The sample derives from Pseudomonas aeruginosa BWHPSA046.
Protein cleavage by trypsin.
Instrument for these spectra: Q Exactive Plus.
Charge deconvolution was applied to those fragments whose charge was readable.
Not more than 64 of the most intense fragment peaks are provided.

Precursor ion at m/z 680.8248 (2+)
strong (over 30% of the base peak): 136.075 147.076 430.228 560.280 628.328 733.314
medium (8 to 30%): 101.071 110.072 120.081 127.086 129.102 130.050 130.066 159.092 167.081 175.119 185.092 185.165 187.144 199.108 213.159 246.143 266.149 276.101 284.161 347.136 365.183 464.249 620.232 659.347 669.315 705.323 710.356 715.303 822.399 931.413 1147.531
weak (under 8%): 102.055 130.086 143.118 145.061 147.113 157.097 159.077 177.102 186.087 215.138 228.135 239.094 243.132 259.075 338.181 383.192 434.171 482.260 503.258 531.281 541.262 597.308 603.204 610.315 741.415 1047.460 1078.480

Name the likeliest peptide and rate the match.
* M[+15.9949]QASGEIPTPSVQ	0.99

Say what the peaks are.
{"imm(Q)": 101.071, "imm(E)": 102.055, "y1-NH3": 130.050, "internal SG": 145.061, "y1": 147.076, "internal PS-CO": 157.097, "internal AS": 159.077, "internal PS-H2O": 167.081, "internal PS": 185.092, "internal PT": 199.108, "internal EI-CO": 215.138, "y2-H2O": 228.135, "internal EI": 243.132, "y2": 246.143, "b2-NH3": 259.075, "internal PSV-H2O": 266.149, "b2": 276.101, "internal PSV": 284.161, "b3": 347.136, "internal PTPS": 383.192, "y4": 430.228, "b4": 434.171, "internal PTPSV": 482.260, "y5": 531.281, "b6-NH3": 603.204, "y6-H2O": 610.315, "b6": 620.232, "y6": 628.328, "b7-CH4SO": 669.315, "a7": 705.323, "b7-H2O": 715.303, "b7": 733.314, "y7": 741.415, "b9": 931.413}

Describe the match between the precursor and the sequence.
The m/z should be 680.8243 in theory, so the error is +0.7 ppm.

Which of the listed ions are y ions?
y1, y2, y4, y5, y6 and y7.